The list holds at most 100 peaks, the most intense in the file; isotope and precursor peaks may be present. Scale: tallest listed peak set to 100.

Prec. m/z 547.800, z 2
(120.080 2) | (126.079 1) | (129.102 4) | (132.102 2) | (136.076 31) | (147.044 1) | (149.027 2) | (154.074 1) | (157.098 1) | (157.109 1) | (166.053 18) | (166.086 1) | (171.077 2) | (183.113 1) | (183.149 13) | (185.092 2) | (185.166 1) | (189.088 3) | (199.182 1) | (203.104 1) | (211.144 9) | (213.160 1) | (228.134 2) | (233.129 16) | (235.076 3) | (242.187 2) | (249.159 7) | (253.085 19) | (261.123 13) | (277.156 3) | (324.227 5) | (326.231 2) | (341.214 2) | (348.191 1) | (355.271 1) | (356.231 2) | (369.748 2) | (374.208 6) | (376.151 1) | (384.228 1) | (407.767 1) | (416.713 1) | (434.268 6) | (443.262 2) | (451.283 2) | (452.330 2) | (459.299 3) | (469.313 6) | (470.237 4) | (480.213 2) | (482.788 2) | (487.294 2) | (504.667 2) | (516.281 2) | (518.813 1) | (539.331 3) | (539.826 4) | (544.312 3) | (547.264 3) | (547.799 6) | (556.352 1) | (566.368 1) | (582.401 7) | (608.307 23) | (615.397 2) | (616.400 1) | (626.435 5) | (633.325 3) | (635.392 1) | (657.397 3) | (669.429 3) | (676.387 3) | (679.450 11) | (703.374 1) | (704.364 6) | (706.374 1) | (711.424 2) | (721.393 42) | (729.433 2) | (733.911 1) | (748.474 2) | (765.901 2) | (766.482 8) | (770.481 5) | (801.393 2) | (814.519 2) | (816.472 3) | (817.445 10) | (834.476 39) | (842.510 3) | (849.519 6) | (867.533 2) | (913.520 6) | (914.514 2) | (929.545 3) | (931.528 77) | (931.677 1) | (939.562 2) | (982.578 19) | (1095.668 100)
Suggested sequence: YPLLKNISM[+15.9949]
P(correct): 99%
PTMs: oxidation on M9 | Molecular formula: C50H83N11O14S | Explained intensity: 62% | Cleavages seen: 8 of 8 | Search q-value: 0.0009 | Protein: Protein unc-13 homolog C (UNC13C, Q8NB66) | Taxon: Homo sapiens | Order not fixed by the main ion series: none
Annotated peaks:
m/z 136.076: imm. Y
m/z 166.053: y1
m/z 183.149: PL-28 internal
m/z 189.088: y2-64
m/z 211.144: PL internal
m/z 228.134: NI internal
m/z 233.129: a2
m/z 235.076: y2-18
m/z 242.187: LK internal
m/z 253.085: y2
m/z 261.123: b2
m/z 324.227: PLL internal
m/z 355.271: LLK internal
m/z 356.231: LKN internal
m/z 374.208: b3
m/z 443.262: KNIS internal
m/z 459.299: a4
m/z 469.313: LLKN internal
m/z 480.213: y4
m/z 487.294: b4
m/z 544.312: y5-64
m/z 547.799: prec(2+)
m/z 566.368: PLLKN internal
m/z 608.307: y5
m/z 657.397: y6-64
m/z 679.450: PLLKNI internal
m/z 703.374: y6-18
m/z 704.364: y6-17
m/z 711.424: b6-18
m/z 721.393: y6
m/z 729.433: b6
m/z 770.481: y7-64
m/z 814.519: a7
m/z 816.472: y7-18
m/z 817.445: y7-17
m/z 834.476: y7
m/z 842.510: b7
m/z 867.533: y8-64
m/z 913.520: y8-18
m/z 929.545: b8
m/z 931.528: y8

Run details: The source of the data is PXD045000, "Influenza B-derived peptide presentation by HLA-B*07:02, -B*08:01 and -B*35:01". Sample source (organism): Homo sapiens. Sample details: strain: C1R.B*07:02; material: B-lymphoblastoid cells; genotype: transfected with HLA-B*07:02; treatment: uninfected; extract: HLA class I peptides immunopurified with W6/32 antibody; fraction: pool 4. No protease step here; the peptides were measured undigested. Mass spectrometer: Q Exactive.